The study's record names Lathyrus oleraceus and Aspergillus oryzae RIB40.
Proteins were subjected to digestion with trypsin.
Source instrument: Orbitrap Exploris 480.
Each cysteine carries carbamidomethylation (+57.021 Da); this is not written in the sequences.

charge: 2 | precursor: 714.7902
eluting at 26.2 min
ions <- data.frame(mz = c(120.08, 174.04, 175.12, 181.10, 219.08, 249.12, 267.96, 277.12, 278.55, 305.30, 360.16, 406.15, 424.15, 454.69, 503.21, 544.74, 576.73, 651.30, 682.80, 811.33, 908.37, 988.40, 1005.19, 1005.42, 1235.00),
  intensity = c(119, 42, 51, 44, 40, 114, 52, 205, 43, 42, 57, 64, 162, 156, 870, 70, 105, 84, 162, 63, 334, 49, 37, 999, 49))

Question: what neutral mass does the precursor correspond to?
Using (m/z − 1.00728) × 2, the mass is 1427.566 Da.

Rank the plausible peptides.
FEM[Oxidation]PPCGTSACR
Est. probability: 99%

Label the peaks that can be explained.
y1 +R (175.12), y6 (651.30), y7 +C (811.33), y8 +P (908.37), y8^2 (454.69), y9 +P (1005.42), y9^2 (503.21), y10^2 +M[Oxidation] (576.73), b2 +FE (277.12), b3 +M[Oxidation] (424.15), y9-NH3 (988.40), y10-CH4SO^2 (544.74), b3-CH4SO (360.16), b3-H2O (406.15), a2 (249.12), Imm-F (120.08)

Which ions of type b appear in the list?
b2 and b3.